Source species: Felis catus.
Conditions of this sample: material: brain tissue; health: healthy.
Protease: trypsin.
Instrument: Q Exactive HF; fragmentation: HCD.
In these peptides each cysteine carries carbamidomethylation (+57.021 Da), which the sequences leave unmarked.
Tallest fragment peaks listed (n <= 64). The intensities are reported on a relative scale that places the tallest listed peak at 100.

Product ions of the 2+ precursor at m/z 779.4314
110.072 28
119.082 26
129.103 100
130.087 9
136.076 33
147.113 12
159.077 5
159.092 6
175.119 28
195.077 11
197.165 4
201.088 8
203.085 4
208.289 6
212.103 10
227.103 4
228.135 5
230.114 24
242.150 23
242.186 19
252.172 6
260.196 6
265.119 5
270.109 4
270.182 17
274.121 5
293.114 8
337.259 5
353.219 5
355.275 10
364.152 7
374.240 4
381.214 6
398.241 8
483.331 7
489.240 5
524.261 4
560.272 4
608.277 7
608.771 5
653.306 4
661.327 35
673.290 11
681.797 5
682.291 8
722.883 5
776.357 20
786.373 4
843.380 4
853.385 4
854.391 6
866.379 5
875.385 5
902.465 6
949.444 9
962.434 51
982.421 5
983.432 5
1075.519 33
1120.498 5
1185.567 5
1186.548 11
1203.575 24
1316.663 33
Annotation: y1 (175.119) | y4 (489.240) | y6 (661.327) | y7 (776.357) | y8 (962.434) | y9 (1075.519) | y10 (1203.575) | y11 (1316.663) | y12++ (722.883) | b2 (242.186) | b3 (355.275) | b4 (483.331) | y10-H2O (1185.567) | y10-NH3 (1186.548) | b3-H2O (337.259) | TAG-H2O internal (212.103) | TAG internal (230.114) | imm. W (159.092)
Candidate: IKLQIWDTAGQER
Probability: 70%
Also possible: IKIQLWDTAGQER (prob. 15%); IKLQLWDTAGQER (prob. 15%)
Likely interfering peptide: TREGNDLYHEM(ox)IESGVINLK, 3+, precursor 778.72. Ions: y1 (147.113) | y2 (260.196) | y3 (374.240) | b6 (673.290) | b7 (786.373) | b8 (949.444)